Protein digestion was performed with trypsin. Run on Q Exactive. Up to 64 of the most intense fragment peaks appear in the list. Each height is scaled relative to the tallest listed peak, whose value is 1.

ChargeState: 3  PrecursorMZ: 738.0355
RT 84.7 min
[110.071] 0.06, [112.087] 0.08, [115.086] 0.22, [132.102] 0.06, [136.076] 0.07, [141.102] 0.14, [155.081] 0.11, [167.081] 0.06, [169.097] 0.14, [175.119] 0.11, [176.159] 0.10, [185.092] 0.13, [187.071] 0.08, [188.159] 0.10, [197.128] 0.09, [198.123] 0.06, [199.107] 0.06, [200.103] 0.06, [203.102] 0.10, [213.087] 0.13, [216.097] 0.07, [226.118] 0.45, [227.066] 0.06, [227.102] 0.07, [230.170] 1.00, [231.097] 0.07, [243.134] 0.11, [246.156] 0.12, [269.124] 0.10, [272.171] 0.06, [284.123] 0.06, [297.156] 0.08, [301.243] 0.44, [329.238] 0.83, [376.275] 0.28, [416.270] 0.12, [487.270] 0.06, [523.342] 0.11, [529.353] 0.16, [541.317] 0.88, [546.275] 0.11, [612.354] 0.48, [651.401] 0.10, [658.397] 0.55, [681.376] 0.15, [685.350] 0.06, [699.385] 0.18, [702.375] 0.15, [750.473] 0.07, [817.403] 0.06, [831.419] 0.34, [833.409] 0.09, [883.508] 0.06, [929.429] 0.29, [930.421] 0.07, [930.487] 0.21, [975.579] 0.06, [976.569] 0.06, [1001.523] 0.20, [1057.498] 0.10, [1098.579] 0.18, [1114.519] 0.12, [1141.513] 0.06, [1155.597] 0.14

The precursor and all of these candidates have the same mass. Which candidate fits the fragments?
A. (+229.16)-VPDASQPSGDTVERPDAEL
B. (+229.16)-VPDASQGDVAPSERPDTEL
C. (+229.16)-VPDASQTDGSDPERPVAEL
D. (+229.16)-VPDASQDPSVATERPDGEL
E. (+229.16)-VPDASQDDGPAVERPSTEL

Select E ((+229.16)-VPDASQDDGPAVERPSTEL). Matched b and y fragment ions: 5 for A, 7 for B, 5 for C, 5 for D and 14 for E.

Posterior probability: 0.99
Assignments: 132.102 (y1); 546.275 (y5); 702.375 (y6); 831.419 (y7); 930.487 (y8); 1001.523 (y9); 1098.579 (y10); 1155.597 (y11); 329.238 (b1); 541.317 (b3); 612.354 (b4); 699.385 (b5); 1057.498 (b8); 1114.519 (b9); 243.134 (y2-18); 685.350 (y6-17); 681.376 (b5-18); 301.243 (a1); 141.102 (internal-PA-28); 155.081 (internal-GP); 167.081 (internal-PS-18); 169.097 (internal-PA); 185.092 (internal-PS); 187.071 (internal-DA); 203.102 (internal-TE-28); 213.087 (internal-PD); 216.097 (internal-SQ); 226.118 (internal-GPA); 231.097 (internal-TE); 284.123 (internal-PDA); 112.087 (imm(R-17)); 230.170 (cleaved tag)